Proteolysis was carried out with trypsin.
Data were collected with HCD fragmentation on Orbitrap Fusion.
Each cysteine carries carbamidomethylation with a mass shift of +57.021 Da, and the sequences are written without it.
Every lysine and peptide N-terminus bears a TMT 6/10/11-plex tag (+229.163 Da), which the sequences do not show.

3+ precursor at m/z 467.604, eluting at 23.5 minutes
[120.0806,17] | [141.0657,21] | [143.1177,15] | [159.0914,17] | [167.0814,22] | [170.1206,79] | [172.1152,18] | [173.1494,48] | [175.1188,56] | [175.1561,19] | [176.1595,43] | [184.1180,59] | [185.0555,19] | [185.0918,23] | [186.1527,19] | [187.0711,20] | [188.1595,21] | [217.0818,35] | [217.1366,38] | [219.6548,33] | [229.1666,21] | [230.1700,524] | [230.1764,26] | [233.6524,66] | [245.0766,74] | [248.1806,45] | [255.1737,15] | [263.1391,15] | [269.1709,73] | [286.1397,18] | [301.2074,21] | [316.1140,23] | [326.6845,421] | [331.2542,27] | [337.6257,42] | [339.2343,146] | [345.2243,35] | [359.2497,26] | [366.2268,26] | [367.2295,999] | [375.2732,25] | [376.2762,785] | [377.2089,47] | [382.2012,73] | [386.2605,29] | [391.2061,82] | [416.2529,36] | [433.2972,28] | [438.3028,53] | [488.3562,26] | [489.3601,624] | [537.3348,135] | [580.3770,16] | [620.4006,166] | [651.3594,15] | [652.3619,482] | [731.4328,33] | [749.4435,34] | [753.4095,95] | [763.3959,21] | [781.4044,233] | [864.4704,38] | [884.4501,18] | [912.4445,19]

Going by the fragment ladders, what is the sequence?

Neutral precursor mass: 1399.790 Da, from m/z 467.604 at charge 3+.

y ions, from the C-terminus, starting at water plus a proton (19.018):
y1 376.2762: +357.2584 = K(+229.16)
y2 489.3601: +113.0839 = L/I
y3 620.4006: +131.0405 = M
y4 749.4435: +129.0429 = E
y5 864.4704: +115.0269 = D
Delta mass, final y ion to intact peptide (MH+): 536.33 = a gap that this step does not resolve

b series, N-terminal residue first, counted from a proton (1.007):
b1 367.2295: +366.2222 = H with the terminal +229.16
b3 537.3348: +170.1053 = a gap consistent with A + V, or G + L/I
b4 652.3619: +115.0271 = D
b5 781.4044: +129.0425 = E
b6 912.4445: +131.0401 = M
From the last b ion to the whole peptide (MH+, less water): 470.34 = a gap consistent with K(+229.16) + L/I

That gives H{170.1053}DEMLK; these steps do not settle the rest. L is written for L/I.

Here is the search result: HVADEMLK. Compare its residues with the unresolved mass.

VA accounts for the 170.1053 gap (calc. 170.106).
Peptide mass: 1399.790 Da (calculated).

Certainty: 99%
Fragment assignments: 184.1180 = b1²⁺, 187.0711 = internal AD, 217.0818 = internal DE-CO, 230.1700 = intact tag, 233.6524 = b2²⁺, 245.0766 = internal DE, 269.1709 = b3²⁺, 286.1397 = internal VAD, 316.1140 = internal ADE, 326.6845 = b4²⁺, 339.2343 = a1, 359.2497 = y1-NH3, 367.2295 = b1, 376.2762 = y1, 382.2012 = b5-H2O²⁺, 391.2061 = b5²⁺, 438.3028 = a2, 489.3601 = y2, 537.3348 = b3, 620.4006 = y3, 652.3619 = b4, 731.4328 = y4-H2O, 749.4435 = y4, 753.4095 = a5, 763.3959 = b5-H2O, 781.4044 = b5, 864.4704 = y5, 884.4501 = a6, 912.4445 = b6